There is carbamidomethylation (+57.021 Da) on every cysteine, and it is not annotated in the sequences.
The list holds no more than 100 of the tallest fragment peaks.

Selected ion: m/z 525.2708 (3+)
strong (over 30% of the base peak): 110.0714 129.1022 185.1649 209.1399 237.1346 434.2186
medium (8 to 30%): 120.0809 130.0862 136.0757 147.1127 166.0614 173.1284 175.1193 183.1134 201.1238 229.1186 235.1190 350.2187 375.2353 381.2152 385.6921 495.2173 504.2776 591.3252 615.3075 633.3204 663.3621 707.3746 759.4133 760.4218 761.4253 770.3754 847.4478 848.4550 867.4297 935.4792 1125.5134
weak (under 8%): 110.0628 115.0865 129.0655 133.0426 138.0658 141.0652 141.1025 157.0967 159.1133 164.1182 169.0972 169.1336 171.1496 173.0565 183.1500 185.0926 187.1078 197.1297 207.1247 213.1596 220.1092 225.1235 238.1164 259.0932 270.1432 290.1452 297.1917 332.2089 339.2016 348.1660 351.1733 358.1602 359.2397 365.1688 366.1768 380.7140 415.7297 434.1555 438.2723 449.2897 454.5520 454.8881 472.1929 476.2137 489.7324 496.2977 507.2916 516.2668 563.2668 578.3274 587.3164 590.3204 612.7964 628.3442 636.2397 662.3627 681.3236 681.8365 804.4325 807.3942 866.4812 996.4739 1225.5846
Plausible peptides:
1. LVHVEEPHT[+27.9949]ETVR: 90%
Precursor mass error: +0.6 ppm; Share of listed intensity explained: 60%; From protein: Alpha-2-macroglobulin (A2M, P01023); Location: 720-732; Taxon: Homo sapiens; Stretches of unproven order: L1-V2, T11-V12
Peak annotations:
  110.0714 H immonium
  173.1284 TV-CO internal
  175.1193 y1
  183.1134 TV-H2O internal
  185.1649 a2
  201.1238 TV internal
  207.1247 PH-CO internal
  209.1399 VH-CO internal
  213.1596 b2
  229.1186 VE internal
  235.1190 PH internal
  237.1346 VH internal
  259.0932 EE internal
  332.2089 b3-H2O
  348.1660 HVE-H2O internal
  350.2187 b3
  358.1602 VEE internal
  366.1768 HVE internal
  375.2353 y3
  385.6921 y6++
  434.2186 y7++
  449.2897 b4
  454.5520 y11+++
  454.8881 y11+++ iso1
  489.7324 y8-H2O++
  495.2173 HVEE internal
  504.2776 y4
  563.2668 y9++
  578.3274 b5
  612.7964 y10++
  615.3075 y5-H2O
  633.3204 y5
  681.3236 y11++
  707.3746 b6
  770.3754 y6
  804.4325 b7
  867.4297 y7
  996.4739 y8
  1125.5134 y9

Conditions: Source organism: Homo sapiens. Sample details: material: wound fluid; clinical group: fingertip amputation wound; treatment: silicone finger cap. Protein digestion was performed with trypsin. Acquired on Q Exactive HF.